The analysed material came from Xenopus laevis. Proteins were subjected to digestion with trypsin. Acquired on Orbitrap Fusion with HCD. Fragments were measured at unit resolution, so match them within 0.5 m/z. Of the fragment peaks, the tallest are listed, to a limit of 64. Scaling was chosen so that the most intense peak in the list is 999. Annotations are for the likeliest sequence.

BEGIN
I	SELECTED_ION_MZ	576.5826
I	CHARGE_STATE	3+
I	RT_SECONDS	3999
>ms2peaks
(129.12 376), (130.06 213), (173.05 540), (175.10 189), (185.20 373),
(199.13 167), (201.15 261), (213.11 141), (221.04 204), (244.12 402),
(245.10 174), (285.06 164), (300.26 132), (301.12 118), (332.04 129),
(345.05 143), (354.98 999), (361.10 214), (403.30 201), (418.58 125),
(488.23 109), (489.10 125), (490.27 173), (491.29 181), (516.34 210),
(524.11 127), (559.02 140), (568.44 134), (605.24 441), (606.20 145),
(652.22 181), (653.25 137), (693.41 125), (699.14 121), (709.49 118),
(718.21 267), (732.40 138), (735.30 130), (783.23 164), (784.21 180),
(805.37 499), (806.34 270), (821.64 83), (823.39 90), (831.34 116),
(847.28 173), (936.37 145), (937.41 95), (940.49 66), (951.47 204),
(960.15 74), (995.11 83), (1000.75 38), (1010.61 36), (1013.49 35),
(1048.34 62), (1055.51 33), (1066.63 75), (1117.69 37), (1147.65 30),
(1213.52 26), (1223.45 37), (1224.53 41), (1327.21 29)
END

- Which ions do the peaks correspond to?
  y1 +R at 175.10 | y2 +W at 361.10 | y3 +E at 490.27 | y4 +D at 605.24 | y5 +L at 718.21 | y6 +S at 805.37 | y6++ at 403.30 | y7 +M at 936.37 | b2 +NE at 244.12 | y8-NH3 at 1048.34 | y4 isotope at 606.20 | y6 isotope at 806.34 | y7 isotope at 937.41

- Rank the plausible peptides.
  NEGFSQEMSLDEWR [0.99]

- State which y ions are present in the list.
  y1, y2, y3, y4, y5, y6 and y7.

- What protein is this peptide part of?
  Intracellular hyaluronan-binding protein 4.L (habp4.L, Q6PB22), residues 280 to 293 (shared; other genes: 1).